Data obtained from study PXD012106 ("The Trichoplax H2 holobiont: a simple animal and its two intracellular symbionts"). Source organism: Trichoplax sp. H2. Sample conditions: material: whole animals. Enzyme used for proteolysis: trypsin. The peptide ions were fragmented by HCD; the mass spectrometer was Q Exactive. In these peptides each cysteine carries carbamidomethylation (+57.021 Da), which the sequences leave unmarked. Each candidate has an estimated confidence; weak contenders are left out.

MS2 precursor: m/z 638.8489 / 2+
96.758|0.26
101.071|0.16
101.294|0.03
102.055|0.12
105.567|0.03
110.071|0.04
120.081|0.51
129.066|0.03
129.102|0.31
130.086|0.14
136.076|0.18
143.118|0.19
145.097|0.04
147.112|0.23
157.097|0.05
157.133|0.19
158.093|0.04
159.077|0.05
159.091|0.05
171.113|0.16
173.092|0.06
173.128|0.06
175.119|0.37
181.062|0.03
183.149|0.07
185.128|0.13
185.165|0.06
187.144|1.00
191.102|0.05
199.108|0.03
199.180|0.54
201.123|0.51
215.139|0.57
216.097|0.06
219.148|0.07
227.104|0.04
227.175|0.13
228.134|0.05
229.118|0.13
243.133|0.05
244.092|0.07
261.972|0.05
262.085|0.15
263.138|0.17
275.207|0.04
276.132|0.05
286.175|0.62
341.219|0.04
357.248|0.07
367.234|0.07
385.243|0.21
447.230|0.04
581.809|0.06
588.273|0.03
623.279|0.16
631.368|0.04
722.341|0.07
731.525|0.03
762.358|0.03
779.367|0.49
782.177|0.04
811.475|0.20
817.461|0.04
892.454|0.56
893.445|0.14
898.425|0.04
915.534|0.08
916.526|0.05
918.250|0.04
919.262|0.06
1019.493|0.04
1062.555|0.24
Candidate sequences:
- TIAVIGVGEFDR (0.99)
Modified residues: none; Elemental formula: C57H93N15O18; Intensity explained: 57%; Bond coverage: 7 of 11; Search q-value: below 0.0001; Protein match: Uncharacterized protein (TRIADDRAFT_63428, B3SAR2); Observed mass: 1275.683 Da
Marked peaks:
187.144	a2
286.175	b3
215.139	b2
892.454	y8
120.081	F immonium
779.367	y7
175.119	y1
129.102	GV-CO internal
1062.555	y10
385.243	b4
157.133	IA-CO internal
143.118	AV-CO internal
623.279	y5
171.113	AV internal
185.128	IA internal
102.055	E immonium
722.341	y6
357.248	a4
367.234	b4-H2O
157.097	GV internal
341.219	AVIG internal
158.093	y1-NH3